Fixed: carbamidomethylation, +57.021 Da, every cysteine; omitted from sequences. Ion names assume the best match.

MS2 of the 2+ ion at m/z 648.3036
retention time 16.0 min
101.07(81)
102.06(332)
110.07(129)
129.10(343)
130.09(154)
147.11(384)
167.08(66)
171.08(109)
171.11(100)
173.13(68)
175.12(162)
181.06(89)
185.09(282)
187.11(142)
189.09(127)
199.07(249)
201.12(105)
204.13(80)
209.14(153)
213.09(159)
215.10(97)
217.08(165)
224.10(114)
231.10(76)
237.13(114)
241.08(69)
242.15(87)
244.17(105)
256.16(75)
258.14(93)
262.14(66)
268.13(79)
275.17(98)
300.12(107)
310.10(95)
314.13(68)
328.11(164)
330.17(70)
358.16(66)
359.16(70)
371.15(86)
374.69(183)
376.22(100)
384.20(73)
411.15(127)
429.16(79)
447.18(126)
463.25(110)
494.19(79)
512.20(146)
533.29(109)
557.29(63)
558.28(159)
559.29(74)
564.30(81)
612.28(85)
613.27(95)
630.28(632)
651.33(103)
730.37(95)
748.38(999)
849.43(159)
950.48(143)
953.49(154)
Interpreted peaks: 147.11 -> y1; 275.17 -> y3; 376.22 -> y4; 463.25 -> y5; 564.30 -> y6; 651.33 -> y7; 748.38 -> y8; 374.69 -> y8++; 849.43 -> y9; 950.48 -> y10; 217.08 -> b2; 129.10 -> y1-H2O; 130.09 -> y1-NH3; 201.12 -> y2-NH3; 258.14 -> y3-NH3; 730.37 -> y8-H2O; 199.07 -> b2-H2O; 328.11 -> b3-H2O; 429.16 -> b4-H2O; 102.06 -> a1; 189.09 -> a2; 167.08 -> internal PS-H2O; 185.09 -> internal PS; 213.09 -> internal ET-H2O; 231.10 -> internal ET
Shortlist:
#1 ESETTPSTSTGAK (confidence 99%)
Modified residues: none | Molecular formula: C51H86N14O25 | Theoretical neutral mass: 1294.5889 Da | Share of listed intensity explained: 52% | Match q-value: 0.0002 | Protein's organism: Caenorhabditis elegans | Order taken from the database: E1-S2, G11-A12

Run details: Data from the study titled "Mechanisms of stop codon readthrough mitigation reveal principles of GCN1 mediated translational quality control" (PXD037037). Organisms in this study: Caenorhabditis elegans and Homo sapiens. The digestion used trypsin. The instrument was Q Exactive HF, and the fragmentation method was HCD.